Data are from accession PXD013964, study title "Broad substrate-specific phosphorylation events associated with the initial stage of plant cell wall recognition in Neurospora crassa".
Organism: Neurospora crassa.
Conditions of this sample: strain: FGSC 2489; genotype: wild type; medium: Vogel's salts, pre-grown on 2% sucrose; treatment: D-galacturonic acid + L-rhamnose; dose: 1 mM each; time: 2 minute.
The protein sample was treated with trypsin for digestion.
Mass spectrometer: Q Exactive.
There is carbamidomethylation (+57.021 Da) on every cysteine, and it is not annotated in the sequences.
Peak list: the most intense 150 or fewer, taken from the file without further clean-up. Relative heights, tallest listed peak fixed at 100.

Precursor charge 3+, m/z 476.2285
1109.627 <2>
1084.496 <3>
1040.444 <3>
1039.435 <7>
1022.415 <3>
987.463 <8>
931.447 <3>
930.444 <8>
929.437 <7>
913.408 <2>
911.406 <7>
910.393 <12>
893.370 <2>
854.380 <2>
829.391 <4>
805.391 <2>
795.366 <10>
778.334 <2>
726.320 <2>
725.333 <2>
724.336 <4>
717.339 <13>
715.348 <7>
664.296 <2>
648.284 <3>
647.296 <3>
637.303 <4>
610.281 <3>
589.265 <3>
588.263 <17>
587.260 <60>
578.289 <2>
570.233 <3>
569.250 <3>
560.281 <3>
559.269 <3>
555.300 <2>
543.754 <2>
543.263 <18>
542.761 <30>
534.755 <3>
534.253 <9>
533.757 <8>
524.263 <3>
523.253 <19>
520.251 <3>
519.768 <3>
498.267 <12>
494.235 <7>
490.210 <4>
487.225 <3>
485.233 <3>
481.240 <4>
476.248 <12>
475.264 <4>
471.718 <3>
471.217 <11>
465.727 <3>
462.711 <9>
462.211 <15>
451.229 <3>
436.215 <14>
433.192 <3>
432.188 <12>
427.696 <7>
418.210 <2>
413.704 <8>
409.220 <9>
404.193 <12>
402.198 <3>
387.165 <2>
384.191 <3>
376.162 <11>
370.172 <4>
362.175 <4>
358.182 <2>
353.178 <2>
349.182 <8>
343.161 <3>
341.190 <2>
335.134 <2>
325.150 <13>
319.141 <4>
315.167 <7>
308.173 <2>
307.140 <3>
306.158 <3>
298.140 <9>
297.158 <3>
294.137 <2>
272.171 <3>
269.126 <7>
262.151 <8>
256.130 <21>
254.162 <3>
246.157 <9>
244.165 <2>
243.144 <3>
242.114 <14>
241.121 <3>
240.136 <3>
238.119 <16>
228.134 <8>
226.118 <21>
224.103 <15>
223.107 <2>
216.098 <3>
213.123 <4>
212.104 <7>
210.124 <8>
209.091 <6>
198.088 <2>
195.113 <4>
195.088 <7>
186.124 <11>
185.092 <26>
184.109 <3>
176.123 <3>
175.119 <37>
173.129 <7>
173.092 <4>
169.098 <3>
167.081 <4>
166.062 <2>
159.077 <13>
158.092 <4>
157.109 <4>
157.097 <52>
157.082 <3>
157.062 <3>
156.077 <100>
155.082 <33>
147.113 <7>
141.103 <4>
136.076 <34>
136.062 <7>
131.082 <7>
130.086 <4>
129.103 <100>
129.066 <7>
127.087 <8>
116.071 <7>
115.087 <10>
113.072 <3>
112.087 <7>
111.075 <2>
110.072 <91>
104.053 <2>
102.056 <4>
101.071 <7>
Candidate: SPGTPGTNKPNGYH
Confidence: 0.99
Mods: none | Mass error: -0.0 ppm | Intensity explained: 54% | Bond coverage: 12 of 13 | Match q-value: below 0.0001 | Measured neutral mass: 1425.664 Da
Interpreted peaks: immonium H (110.072), immonium H isotope (111.075), internal PG-CO (127.087), internal GT-CO (131.082), immonium Y (136.076), internal PG (155.082), y1 (156.077), y1 isotope (157.082), a2 (157.097), internal GT (159.077), b2-H2O (167.081), internal PN-CO (184.109), b2 (185.092), internal TN-H2O (198.088), internal PN (212.104), internal TN (216.098), b3-H2O (224.103), internal PGT-H2O (238.119), b3 (242.114), internal NK (243.144), internal PGT (256.130), internal PNG (269.126), y5++ (294.137), a4 (315.167), y2 (319.141), b4-H2O (325.150), internal NGY (335.134), b4 (343.161), y6++ (358.182), internal PGTN (370.172), y3 (376.162), internal PNGY (432.188), internal PNGY isotope (433.192), y8++ (465.727), y9-H2O++ (485.233), y4 (490.210), y9++ (494.235), internal PGTNK (498.267), y10-H2O++ (533.757), y10-NH3++ (534.253), y10-NH3++ isotope (534.755), y10++ (542.761), y10++ isotope (543.263), y5-NH3 (570.233), y5 (587.260), y5 isotope (588.263), y5 2nd isotope (589.265), y6 (715.348), y7 (829.391), y8-NH3 (913.408), y8 (930.444), y8 isotope (931.447), y9 (987.463)